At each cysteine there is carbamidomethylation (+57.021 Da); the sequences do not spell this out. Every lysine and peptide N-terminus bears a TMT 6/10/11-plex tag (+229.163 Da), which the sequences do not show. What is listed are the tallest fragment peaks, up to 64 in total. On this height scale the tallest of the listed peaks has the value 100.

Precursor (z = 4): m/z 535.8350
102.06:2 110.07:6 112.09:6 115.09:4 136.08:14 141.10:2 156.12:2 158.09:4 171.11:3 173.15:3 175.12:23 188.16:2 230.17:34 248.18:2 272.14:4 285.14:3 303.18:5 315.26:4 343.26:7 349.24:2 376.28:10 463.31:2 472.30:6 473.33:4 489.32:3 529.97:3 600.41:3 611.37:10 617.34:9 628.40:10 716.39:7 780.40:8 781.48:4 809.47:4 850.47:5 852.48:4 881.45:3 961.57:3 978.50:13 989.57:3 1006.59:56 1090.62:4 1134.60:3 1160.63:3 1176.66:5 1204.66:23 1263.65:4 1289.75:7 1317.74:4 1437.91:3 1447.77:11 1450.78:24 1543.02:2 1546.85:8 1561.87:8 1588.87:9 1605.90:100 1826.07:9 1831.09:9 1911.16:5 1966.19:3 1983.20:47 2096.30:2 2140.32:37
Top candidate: IKMTGTTKESK
Probability: 90%
Competing matches: none found
Modifications: only the fixed ones | Theoretical neutral mass: 2139.3109 Da | Matched intensity: 15% | Cleavages seen: 3 of 10 | Taxon: Homo sapiens | Measured neutral mass: 2139.311 Da | Order not fixed by the main ion series: K2-E9
Peak assignments: E immonium at 102.06 | whole tag at 230.17 | a1 at 315.26 | b1 at 343.26 | y1 at 376.28 | y2 at 463.31 | parent at 2140.32

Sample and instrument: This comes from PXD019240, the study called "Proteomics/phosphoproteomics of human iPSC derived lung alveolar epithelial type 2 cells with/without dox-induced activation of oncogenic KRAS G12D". The sample was taken from Homo sapiens. Sample details: strain: iPSC line with NKX2-1 GFP and SFTPC tdTomato reporters; material: iPSC-derived alveolar epithelial type 2 cells; genotype: doxycycline-inducible KRAS G12D in AAVS1; extract: whole proteome; tmt mix: doxycycline vs vehicle. Protease: trypsin. Acquisition was done on Q Exactive HF-X. The peak lists were processed by MaxQuant, which moves fragments of known charge to their 1+ m/z.